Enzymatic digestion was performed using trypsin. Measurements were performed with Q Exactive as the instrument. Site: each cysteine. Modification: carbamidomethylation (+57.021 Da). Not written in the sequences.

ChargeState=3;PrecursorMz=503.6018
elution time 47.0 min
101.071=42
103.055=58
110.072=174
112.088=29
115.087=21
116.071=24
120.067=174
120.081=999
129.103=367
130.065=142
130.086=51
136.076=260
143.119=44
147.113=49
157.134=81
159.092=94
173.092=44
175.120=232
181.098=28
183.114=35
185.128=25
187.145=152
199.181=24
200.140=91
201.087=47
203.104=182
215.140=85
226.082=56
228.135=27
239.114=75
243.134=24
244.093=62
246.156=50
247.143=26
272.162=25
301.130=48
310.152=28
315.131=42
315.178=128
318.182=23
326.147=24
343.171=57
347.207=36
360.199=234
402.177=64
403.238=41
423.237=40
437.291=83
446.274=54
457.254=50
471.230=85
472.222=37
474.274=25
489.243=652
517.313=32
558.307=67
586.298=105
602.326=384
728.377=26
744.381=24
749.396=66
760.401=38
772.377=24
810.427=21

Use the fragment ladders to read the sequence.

The precursor, m/z 503.6018 with charge state 3+, has neutral mass 1507.784 Da.

y series, read from the C-terminus, beginning at water plus a proton (19.018):
y1 175.120: +156.102 = R
y2 246.156: +71.036 = A
y3 360.199: +114.043 = N
y4 489.243: +129.044 = E
y5 602.326: +113.083 = L/I
y6 749.396: +147.070 = F
Final y -> MH+: 759.39 = a gap, left open

Starting from a proton (1.007), the b series reads from the N-terminus:
b2 200.140: +199.133 = perhaps A + K (order unknown)
b3 347.207: +147.067 = F
b4 446.274: +99.067 = V
b5 517.313: +71.039 = A
b7 760.401: +243.088 = perhaps D + Q, or E + N, or G + W (order unknown)

The steps fix {199.133}FVA{243.088}FLENAR, where a mass stands for residues that they leave open. L is written for L/I.

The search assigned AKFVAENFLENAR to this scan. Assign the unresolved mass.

199.133 Da is AK, whose residues add up to 199.132.
243.088 Da is EN, whose residues add up to 243.086.
The peptide's calculated mass is 1507.778 Da.

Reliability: 99%
Peaks accounted for: 112.088 Imm-R-NH3, 120.081 Imm-F, 173.092 int(AE-CO), 175.120 y1+, 183.114 b2-NH3+, 200.140 b2+, 201.087 int(AE), 215.140 int(LE-CO), 226.082 int(EN-H2O), 243.134 int(LE), 244.093 int(EN), 246.156 y2+, 247.143 int(FV), 315.131 int(AEN), 318.182 int(FVA), 343.171 y3-NH3+, 347.207 b3+, 360.199 y3+, 446.274 b4+, 471.230 y4-H2O+, 472.222 y4-NH3+, 489.243 y4+, 517.313 b5+, 602.326 y5+, 749.396 y6+, 760.401 b7+